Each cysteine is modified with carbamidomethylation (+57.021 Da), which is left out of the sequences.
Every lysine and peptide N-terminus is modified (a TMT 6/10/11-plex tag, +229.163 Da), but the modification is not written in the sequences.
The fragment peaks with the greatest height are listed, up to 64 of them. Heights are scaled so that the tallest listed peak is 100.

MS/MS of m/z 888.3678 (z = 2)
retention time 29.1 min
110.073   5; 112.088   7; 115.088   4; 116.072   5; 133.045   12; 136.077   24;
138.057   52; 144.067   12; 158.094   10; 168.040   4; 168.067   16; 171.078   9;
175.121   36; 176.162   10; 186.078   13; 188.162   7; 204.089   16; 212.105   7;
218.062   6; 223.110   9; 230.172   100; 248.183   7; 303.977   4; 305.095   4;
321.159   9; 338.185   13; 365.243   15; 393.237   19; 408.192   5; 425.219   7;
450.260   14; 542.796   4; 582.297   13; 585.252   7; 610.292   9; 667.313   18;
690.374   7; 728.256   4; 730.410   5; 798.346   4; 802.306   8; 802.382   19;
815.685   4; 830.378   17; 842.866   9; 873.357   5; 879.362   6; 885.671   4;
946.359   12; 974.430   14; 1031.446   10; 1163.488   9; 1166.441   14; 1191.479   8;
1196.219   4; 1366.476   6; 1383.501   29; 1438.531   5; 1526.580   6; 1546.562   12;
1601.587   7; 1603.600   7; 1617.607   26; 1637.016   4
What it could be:
1. YGCGYGSGCCSYR - very high, 99%
PTMs: only the fixed ones; Elemental formula: C70[13C]4H107N20[15N]O24S3; Precursor mass error: +8.2 ppm; Bond coverage: 11 of 12; Stretches of unproven order: G6-S7
Peak assignments:
mz,ion
175.121,y1
338.185,y2
425.219,y3
585.252,y4
802.306,y6
946.359,y8
1166.441,y10
1383.501,y12
393.237,b1
450.260,b2
610.292,b3
667.313,b4
830.378,b5
974.430,b7
1031.446,b8
1191.479,b9
158.094,y1-NH3
321.159,y2-NH3
408.192,y3-NH3
728.256,y5-NH3
1366.476,y12-NH3
365.243,a1
582.297,a3
802.382,a5
1163.488,a9
879.362,parent-H2O++
218.062,internal GC
305.095,internal SGC
112.088,Imm-R-NH3
133.045,Imm-C(cam)
136.077,Imm-Y
230.172,intact tag

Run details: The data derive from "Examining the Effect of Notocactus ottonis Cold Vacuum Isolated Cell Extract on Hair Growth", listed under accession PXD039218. Topical application of a cactus (Notocactus ottonis) cell extract, minoxidil (positive control) or vehicle was tested for hair growth in mice. Back skin was sampled at 1, 2 and 3 weeks for TMT-based proteomics. Conditions of this sample: organism: Mus musculus; material: skin; treatment: vehicle (propylene glycol, ethanol, water); time: 1 week; fraction: 4. Cleavage enzyme: trypsin. MS/MS on Q Exactive, fragmentation by HCD.